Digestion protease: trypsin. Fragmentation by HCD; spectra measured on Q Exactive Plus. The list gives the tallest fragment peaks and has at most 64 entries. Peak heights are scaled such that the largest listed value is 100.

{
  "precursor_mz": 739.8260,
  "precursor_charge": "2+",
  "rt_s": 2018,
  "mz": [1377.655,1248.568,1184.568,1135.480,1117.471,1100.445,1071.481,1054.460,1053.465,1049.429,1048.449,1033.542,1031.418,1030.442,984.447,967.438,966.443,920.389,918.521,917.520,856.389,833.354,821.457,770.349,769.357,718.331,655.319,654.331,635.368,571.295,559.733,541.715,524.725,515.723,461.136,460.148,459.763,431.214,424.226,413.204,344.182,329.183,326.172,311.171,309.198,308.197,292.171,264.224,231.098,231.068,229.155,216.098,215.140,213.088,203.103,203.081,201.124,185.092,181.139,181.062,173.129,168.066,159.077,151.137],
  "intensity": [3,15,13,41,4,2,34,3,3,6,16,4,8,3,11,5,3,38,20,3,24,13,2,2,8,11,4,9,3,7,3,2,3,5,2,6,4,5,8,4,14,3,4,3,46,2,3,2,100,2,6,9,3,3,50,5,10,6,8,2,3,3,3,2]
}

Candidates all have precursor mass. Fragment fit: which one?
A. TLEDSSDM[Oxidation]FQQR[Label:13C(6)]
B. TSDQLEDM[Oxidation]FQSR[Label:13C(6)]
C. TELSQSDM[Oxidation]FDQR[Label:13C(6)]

C. Tally of matched b and y ions: 5 for A, 1 for B and 14 for C.

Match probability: 0.90
Interpreted peaks: 173.13 -> internal LS-28; 181.14 -> y1; 201.12 -> internal LS; 203.10 -> a2; 213.09 -> b2-18; 216.10 -> internal SQ; 231.10 -> b2; 292.17 -> y2-17; 309.20 -> y2; 311.17 -> internal LSQ-18; 326.17 -> b3-18; 329.18 -> internal LSQ; 344.18 -> b3; 413.20 -> b4-18; 424.23 -> y3; 431.21 -> b4; 515.72 -> y8-18^2; 524.73 -> y8^2; 559.73 -> y9-17^2; 571.30 -> y4; 654.33 -> y5-64; 718.33 -> y5; 769.36 -> y6-64; 833.35 -> y6; 856.39 -> y7-64; 920.39 -> y7; 984.45 -> y8-64; 1030.44 -> y8-18; 1031.42 -> y8-17; 1048.45 -> y8; 1071.48 -> y9-64; 1117.47 -> y9-18; 1135.48 -> y9; 1184.57 -> y10-64; 1248.57 -> y10